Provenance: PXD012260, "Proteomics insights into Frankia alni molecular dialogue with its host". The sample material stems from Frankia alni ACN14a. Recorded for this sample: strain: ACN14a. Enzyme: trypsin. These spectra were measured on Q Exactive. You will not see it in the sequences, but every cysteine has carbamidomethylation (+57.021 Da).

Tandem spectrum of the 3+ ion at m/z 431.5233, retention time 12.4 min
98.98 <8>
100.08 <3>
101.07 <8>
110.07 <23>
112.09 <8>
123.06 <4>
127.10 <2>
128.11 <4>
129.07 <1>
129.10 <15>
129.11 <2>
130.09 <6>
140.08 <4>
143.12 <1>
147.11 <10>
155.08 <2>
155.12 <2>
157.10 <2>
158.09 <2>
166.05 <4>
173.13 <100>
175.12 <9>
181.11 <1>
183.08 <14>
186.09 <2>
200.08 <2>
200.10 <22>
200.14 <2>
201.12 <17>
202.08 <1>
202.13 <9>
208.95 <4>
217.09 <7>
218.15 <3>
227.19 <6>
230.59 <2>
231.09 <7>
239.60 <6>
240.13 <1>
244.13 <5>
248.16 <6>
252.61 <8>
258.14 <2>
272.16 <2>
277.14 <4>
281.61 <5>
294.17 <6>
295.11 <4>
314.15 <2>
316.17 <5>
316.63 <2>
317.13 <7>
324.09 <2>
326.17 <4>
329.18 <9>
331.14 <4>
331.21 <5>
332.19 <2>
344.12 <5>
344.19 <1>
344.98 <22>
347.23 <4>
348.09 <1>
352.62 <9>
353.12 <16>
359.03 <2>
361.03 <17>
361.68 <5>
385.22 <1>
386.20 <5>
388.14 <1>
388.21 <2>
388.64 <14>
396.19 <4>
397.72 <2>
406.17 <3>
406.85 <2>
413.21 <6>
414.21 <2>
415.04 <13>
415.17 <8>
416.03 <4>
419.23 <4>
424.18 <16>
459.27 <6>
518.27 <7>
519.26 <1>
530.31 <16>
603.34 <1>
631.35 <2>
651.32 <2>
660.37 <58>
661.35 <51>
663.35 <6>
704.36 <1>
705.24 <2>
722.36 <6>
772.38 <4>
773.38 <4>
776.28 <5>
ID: HRIEDAVSNAK with an iron(III) ion in place of three protons (+52.911 Da); the site is not settled 0.40
Neutral mass: 1291.548 Da
Peak assignments: 110.07 is imm H, 201.12 is y2-NH3, 129.10 is y1-H2O, 147.11 is y1, 352.62 is b5^2+, 112.09 is imm R-NH3, 294.17 is b2, 130.09 is y1-NH3, 419.23 is y4, 295.11 is b4^2+, 277.14 is b2-NH3, 218.15 is y2, 200.14 is y2-H2O, 332.19 is y3, 129.11 is imm R, 704.36 is y7, 388.14 is b6^2+